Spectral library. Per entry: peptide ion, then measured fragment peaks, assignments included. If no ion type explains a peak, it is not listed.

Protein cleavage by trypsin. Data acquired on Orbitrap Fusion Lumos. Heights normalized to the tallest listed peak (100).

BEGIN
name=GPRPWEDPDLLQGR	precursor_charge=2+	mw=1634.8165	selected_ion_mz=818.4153
m/z	Int.	Annotation
158.091	1.1	y(1)-NH3
175.119	2.7	y(1)
293.171	1.2	b(3)-H2O
294.153	1.4	b(3)-NH3
311.182	5.8	b(3)
528.204	1.6	int PWED
582.278	1.0	b(10)^2
586.366	15.2	y(5)
723.354	1.7	b(6)
798.445	33.6	y(7)
809.901	1.9	precursor-NH3^2
838.382	31.4	b(7)
913.468	2.0	y(8)
1050.459	10.6	b(9)
1163.546	1.3	b(10)
1228.584	1.3	y(10)
1325.643	8.3	y(11)
1481.736	2.6	y(12)
1635.821	100.0	precursor
END
Estimated probability: 0.99